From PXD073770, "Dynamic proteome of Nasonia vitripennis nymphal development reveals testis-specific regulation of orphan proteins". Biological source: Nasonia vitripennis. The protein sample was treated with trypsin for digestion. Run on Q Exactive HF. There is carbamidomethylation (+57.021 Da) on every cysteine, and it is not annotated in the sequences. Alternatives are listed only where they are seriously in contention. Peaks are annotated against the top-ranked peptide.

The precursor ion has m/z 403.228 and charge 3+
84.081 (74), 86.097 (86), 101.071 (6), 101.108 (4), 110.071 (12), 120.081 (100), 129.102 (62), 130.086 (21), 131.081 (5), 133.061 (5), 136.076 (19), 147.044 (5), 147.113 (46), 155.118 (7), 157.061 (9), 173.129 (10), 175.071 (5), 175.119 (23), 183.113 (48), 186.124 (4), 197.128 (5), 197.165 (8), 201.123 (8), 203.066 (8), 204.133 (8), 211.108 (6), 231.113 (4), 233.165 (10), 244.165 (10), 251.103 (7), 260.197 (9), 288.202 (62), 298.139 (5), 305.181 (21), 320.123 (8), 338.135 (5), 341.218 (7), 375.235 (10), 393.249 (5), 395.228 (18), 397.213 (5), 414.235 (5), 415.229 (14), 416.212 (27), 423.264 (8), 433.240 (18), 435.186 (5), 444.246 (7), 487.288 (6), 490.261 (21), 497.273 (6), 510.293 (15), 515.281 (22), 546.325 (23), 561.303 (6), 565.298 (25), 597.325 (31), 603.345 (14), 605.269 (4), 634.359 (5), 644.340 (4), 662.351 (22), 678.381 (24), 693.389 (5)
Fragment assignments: 147.113: y1 +K, 204.133: y2 +G, 305.181: y3 +T, 433.240: y4 +Q, 546.325: y5 +I, 693.389: y6 +F, 444.246: b4, 515.281: b5 +A, 662.351: b6 +F, 129.102: y1-18, 130.086: y1-17, 186.124: y2-18, 415.229: y4-18, 416.212: y4-17, 497.273: b5-18, 644.340: b6-18, 101.108: a1, 487.288: a5, 634.359: a6, 435.186: internal SEAF, 84.081: Imm-K-17, 86.097: Imm-L/I, 101.071: Imm-Q, 120.081: Imm-F
Assignment: KVSEAFIQTGK (prob. 0.99)
Modified residues: none; Chemical formula: C54H90N14O17; Backbone bonds with an ion: 7 of 10; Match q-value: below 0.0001; Source protein: Glycerol-3-phosphate dehydrogenase [NAD(+)] (A0A7M7H7T6); Residues: 273-283; Precursor neutral mass: 1206.662 Da; Order not shown by the fragments: K1-E4